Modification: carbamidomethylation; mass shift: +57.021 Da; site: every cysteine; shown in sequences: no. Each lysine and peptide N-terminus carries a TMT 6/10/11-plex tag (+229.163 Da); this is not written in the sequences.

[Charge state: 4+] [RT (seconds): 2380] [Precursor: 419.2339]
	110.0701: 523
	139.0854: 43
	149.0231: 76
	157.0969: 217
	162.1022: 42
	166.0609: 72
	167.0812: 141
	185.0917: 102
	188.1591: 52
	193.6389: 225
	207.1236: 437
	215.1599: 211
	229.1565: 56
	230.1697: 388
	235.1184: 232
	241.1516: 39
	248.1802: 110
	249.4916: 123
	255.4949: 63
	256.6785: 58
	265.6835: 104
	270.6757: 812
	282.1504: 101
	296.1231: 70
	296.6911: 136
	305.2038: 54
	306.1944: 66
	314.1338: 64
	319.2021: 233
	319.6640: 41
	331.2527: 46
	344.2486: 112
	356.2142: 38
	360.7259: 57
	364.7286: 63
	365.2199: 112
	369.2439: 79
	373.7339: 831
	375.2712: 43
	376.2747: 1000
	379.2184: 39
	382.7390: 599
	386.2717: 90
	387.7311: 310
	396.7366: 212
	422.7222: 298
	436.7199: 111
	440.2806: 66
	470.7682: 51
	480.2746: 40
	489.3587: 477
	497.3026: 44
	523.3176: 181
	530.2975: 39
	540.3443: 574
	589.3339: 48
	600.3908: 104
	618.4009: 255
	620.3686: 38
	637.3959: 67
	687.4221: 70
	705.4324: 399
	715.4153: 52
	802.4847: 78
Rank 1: RAT[+79.9663]PHPSELK - confident
Modified residues: phosphorylation on T3
Formula: C65[13C]8H123N18[15N]2O22P
Calculated monoisotopic mass: 1672.9068 Da
Precursor error: -0.2 ppm
Backbone bonds with an ion: 8 of 9
From protein: Protein scribble homolog (SCRIB, Q14160)
Position in protein: 473-482
Organism: Homo sapiens
Neutral mass: 1672.906 Da
Peak identities: y1 +K = 376.2747, y2 +L = 489.3587, y3 +E = 618.4009, y4 +S = 705.4324, y5 +P = 802.4847, b1 +R = 386.2717, b1²⁺ = 193.6389, b2²⁺ +A = 229.1565, b3²⁺ +T[+79.9663] = 319.6640, b5²⁺ +PH = 436.7199, y3-H2O = 600.3908, y4-H2O = 687.4221, b2-NH3 = 440.2806, b3-H3PO4 = 540.3443, b3-H3PO4²⁺ = 270.6757, b4-H3PO4 = 637.3959, b4-H3PO4²⁺ = 319.2021, b5-H3PO4²⁺ = 387.7311, int. PS-CO = 157.0969, int. PS-H2O = 167.0812, int. PS = 185.0917, int. PH-CO = 207.1236, int. PH = 235.1184, int. PSE-H2O = 296.1231, int. PSE = 314.1338, immonium H = 110.0701, intact tag = 230.1697

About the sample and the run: Origin (species): Homo sapiens. Conditions of this sample: strain: KKU-213; material: biliary tract cancer cells; extract: IMAC phosphopeptide enrichment. Proteins were digested with trypsin. Instrument: Q Exactive.